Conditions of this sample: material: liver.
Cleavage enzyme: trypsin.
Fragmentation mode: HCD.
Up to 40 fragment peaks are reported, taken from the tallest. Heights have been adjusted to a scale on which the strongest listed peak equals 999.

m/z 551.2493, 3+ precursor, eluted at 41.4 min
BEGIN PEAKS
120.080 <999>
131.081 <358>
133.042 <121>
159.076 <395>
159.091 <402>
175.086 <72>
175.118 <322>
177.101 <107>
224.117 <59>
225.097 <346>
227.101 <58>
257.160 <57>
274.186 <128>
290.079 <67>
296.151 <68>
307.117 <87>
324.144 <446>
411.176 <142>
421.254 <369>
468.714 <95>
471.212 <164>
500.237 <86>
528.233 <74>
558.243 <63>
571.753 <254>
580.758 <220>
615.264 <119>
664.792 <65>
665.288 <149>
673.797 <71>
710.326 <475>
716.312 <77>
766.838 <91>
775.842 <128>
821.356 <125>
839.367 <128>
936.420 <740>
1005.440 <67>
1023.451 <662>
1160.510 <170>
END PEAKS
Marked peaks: 175.12 = y1 +R | 274.19 = y2 +V | 421.25 = y3 +F | 710.33 = y5 +C(+57.02)E | 839.37 = y6 +E | 936.42 = y7 +P | 468.71 = y7++ | 1023.45 = y8 +S | 1160.51 = y9 +H | 580.76 = y9++ | 673.80 = y10++ +W | 775.84 = y12++ +GF | 159.08 = b2 +TG | 716.31 = b6 | 257.16 = y2-NH3 | 821.36 = y6-H2O | 1005.44 = y8-H2O | 571.75 = y9-H2O++ | 664.79 = y10-H2O++ | 665.29 = y10-NH3++ | 766.84 = y12-H2O++ | 131.08 = a2 | 225.10 = internal HS | 227.10 = internal PE | 290.08 = internal EC(+57.02) | 296.15 = internal WH-CO | 324.14 = internal WH | 411.18 = internal WHS | 471.21 = internal FWH | 528.23 = internal GFWH | 558.24 = internal FWHS | 120.08 = immonium F | 133.04 = immonium C(cam) | 159.09 = immonium W
Candidates:
#1 TGFWHSPEC(+57.02)EFVR | 99%
Modified residues: carbamidomethylation on C9 | Formula: C75H102N20O21S | Monoisotopic mass: 1650.7249 Da | Error: +0.7 ppm | Share of listed intensity explained: 94% | Precursor neutral mass: 1650.726 Da | Residues whose order the peaks leave open: C9-E10